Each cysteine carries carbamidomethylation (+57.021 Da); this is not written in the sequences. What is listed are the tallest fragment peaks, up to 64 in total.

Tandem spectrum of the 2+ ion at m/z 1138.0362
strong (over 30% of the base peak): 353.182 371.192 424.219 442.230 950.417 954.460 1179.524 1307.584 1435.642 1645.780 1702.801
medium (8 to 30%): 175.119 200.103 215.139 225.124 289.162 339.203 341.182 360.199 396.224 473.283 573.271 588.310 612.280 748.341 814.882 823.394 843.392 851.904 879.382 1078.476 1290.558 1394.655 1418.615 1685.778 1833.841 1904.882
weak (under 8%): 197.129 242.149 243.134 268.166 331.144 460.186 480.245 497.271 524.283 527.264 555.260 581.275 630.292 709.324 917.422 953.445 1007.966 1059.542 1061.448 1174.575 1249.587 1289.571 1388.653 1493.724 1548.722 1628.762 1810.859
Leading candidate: EIQAMGPLQQTQAMCDLANR
Estimated confidence: 99%
Share of listed intensity explained: 85%
Cleavages seen: 18 of 19
From protein: Orange carotenoid-binding protein (slr1963, P74102)
Protein positions: 70-89
Precursor neutral mass: 2274.058 Da
Fragment assignments: 175.12 = y1, 200.10 = QA internal, 215.14 = a2, 225.12 = b2-H2O, 242.15 = IQ internal, 243.13 = b2, 268.17 = GPL internal, 289.16 = y2, 331.14 = QAM internal, 339.20 = PLQ internal, 353.18 = b3-H2O, 360.20 = y3, 371.19 = b3, 396.22 = GPLQ internal, 424.22 = b4-H2O, 442.23 = b4, 460.19 = CDLA internal, 473.28 = y4, 555.26 = b5-H2O, 573.27 = b5, 588.31 = y5, 612.28 = b6-H2O, 630.29 = b6, 748.34 = y6, 814.88 = y14-NH3^2, 823.39 = y14^2, 843.39 = y15-NH3^2, 851.90 = y15^2, 879.38 = y7, 917.42 = y16^2, 950.42 = y8, 1007.97 = y18-H2O^2, 1061.45 = y9-NH3, 1078.48 = y9, 1179.52 = y10, 1289.57 = y11-H2O, 1290.56 = y11-NH3, 1307.58 = y11, 1418.62 = y12-NH3, 1435.64 = y12, 1548.72 = y13, 1628.76 = y14-NH3, 1645.78 = y14, 1685.78 = y15-NH3, 1702.80 = y15, 1833.84 = y16, 1904.88 = y17

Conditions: Material from Synechocystis sp. PCC 6803 substr. GT-I was analysed. Sample details: strain: PCC 6803 substrain GT-I; material: cells; medium: BG-11; setting: turbidostat photobioreactor, artificial day-night light regime, 7% CO2. Digestion was done with trypsin. Instrument: Q Exactive HF; fragmentation: HCD.